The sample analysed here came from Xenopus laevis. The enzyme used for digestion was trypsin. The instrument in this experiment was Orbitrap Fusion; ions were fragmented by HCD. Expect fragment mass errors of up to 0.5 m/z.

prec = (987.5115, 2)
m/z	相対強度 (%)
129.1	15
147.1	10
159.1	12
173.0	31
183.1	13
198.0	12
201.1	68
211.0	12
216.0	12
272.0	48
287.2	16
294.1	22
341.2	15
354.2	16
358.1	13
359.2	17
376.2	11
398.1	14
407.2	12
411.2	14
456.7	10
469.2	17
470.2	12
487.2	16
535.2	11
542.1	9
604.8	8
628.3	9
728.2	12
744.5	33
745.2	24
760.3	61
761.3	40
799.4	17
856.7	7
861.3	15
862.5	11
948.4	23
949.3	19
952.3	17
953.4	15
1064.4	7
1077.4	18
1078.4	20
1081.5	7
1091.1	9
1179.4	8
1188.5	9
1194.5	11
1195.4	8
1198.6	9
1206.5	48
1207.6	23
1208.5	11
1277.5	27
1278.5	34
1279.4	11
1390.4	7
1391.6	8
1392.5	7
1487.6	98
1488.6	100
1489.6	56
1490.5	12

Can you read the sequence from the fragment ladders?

Precursor (2+) at m/z 987.5115: neutral mass 1973.008 Da.

Take water plus a proton (19.018) as the start and read the y series from the C-terminus:
y1 147.1: +128.1 = K/Q
y2 294.1: +147.0 = F
y3 407.2: +113.1 = L/I
y4 535.2: +128.0 = K/Q
y6 760.3: +225.1 = maybe K/Q + P; order not shown
y7 861.3: +101.0 = T
y8 948.4: +87.1 = S
y9 1077.4: +129.0 = E
y10 1206.5: +129.1 = E
y11 1277.5: +71.0 = A
y13 1487.6: +210.1 = maybe L/I + P; order not shown
From the last y ion to the whole peptide (MH+): 486.4 = an unresolved gap

b ions: N-terminus first, starting mass one proton (1.007):
b2 201.1: +200.1 = maybe A + E, or C + P, or L/I + S, or T + V; order not shown
b3 272.0: +70.9 = A
b4 359.2: +87.2 = S
b5 487.2: +128.0 = K/Q

Result: <200.1>AS(K/Q)<210.1>AEEST<225.1>(K/Q)LF(K/Q), incomplete where a mass is shown. Any L could be I.

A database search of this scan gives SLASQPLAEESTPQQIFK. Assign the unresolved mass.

200.1 Da is SL, whose residues add up to 200.116.
210.1 Da is PL, whose residues add up to 210.137.
225.1 Da is PQ, whose residues add up to 225.111.
The peptide's calculated mass is 1973.011 Da.

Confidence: 0.99
Annotated peaks:
m/z 147.1: y1
m/z 173.0: a2
m/z 183.1: b2-H2O
m/z 201.1: b2
m/z 272.0: b3
m/z 294.1: y2
m/z 341.2: b4-H2O
m/z 359.2: b4
m/z 407.2: y3
m/z 469.2: b5-H2O
m/z 487.2: b5
m/z 535.2: y4
m/z 744.5: y13^2
m/z 760.3: y6
m/z 799.4: y14-H2O^2
m/z 861.3: y7
m/z 948.4: y8
m/z 1077.4: y9
m/z 1188.5: y10-H2O
m/z 1206.5: y10
m/z 1207.6: y10 13C
m/z 1277.5: y11
m/z 1487.6: y13
m/z 1488.6: y13 13C